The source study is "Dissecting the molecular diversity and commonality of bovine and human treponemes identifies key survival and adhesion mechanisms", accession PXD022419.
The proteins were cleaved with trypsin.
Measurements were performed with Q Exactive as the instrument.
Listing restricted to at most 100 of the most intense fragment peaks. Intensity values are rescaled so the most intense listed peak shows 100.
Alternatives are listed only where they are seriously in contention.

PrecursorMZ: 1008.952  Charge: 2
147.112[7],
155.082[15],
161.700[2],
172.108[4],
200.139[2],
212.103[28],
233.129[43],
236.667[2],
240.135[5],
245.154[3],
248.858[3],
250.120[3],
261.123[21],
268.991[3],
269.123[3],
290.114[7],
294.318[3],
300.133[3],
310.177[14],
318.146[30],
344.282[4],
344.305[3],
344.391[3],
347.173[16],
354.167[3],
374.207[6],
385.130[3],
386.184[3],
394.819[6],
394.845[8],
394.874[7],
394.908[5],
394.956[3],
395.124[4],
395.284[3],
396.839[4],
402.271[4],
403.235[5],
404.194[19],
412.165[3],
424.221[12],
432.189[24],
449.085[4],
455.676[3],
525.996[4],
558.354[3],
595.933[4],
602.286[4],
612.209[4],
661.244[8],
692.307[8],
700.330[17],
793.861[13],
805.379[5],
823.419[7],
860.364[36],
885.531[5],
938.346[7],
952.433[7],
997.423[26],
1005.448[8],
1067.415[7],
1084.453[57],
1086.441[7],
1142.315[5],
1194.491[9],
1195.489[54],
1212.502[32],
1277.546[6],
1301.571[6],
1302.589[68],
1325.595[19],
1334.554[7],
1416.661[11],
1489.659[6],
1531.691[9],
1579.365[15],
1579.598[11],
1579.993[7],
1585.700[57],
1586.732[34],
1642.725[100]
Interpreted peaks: 147.112 y1 +K; 310.177 y2 +Y; 424.221 y3 +N; 700.330 y5 +FE; 860.364 y6 +C(cam); 997.423 y7 +H; 1084.453 y8 +S; 1212.502 y9 +Q; 1325.595 y10 +I; 1585.700 y12 +PY; 1642.725 y13 +G; 212.103 b3 +GGP; 432.189 b5 +YG; 692.307 b7 +PY; 805.379 b8 +I; 1067.415 y8-17; 1194.491 y9-18; 1195.489 y9-17; 404.194 a5; 155.082 internal GP; 233.129 internal PY-28; 261.123 internal PY; 318.146 internal GPY; 374.207 internal PYI; 385.130 internal SHC(cam)
Best candidate: GGPYGPYIQSHC(cam)FENYK (confident, 99%)
Mods: carbamidomethylation on C12
Elemental formula: C92H125N23O27S
Monoisotopic mass: 2015.8836 Da
Explained intensity: 62%
Backbone bonds with an ion: 12 of 16
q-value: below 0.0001
Observed mass: 2015.889 Da
Order not shown by the fragments: G1-P3, P6-Y7, F13-E14